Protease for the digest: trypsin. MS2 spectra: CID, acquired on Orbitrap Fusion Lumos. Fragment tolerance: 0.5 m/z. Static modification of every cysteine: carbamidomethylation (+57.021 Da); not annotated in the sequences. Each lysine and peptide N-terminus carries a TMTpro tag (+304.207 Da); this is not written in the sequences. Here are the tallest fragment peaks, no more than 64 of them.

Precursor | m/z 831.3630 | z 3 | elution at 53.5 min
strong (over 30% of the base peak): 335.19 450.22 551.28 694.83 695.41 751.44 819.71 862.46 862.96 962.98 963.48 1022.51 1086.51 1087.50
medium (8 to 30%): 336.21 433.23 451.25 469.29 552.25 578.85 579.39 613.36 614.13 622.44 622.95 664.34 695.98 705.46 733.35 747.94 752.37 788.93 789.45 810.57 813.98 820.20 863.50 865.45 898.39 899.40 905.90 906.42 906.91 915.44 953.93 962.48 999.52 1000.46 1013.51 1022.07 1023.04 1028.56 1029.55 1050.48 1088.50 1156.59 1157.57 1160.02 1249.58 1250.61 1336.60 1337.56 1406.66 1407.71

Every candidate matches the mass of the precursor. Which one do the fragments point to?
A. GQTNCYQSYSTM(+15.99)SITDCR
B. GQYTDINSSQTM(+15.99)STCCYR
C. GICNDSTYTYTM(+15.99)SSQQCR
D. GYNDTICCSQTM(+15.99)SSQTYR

Candidate A. Series b and y, matched ions: 16 for A, 0 for B, 2 for C and 1 for D.

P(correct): 0.99
Fragment assignments: y2 at 335.19 | y3-NH3 or b5++ at 433.23 | y3 at 450.22 | y3 iso1 at 451.25 | y4 at 551.28 | y4 iso1 at 552.25 | y5 at 664.34 | b9-H2O++ at 694.83 | b4 at 705.46 | y6 at 751.44 | b11-H2O++ at 788.93 | b12-H2O++ at 862.46 | b5 at 865.45 | y7 at 898.39 | y7 iso1 at 899.40 | b13-H2O++ at 905.90 | b14-H2O++ at 962.48 | y8 at 999.52 | y8 iso1 at 1000.46 | b15++ at 1022.07 | b6 at 1028.56 | b6 iso1 at 1029.55 | y9 at 1086.51 | y9 iso1 at 1087.50 | b7 at 1156.59 | b7 iso1 at 1157.57 | y10 at 1249.58 | y11 at 1336.60 | y11 iso1 at 1337.56 | b9 at 1406.66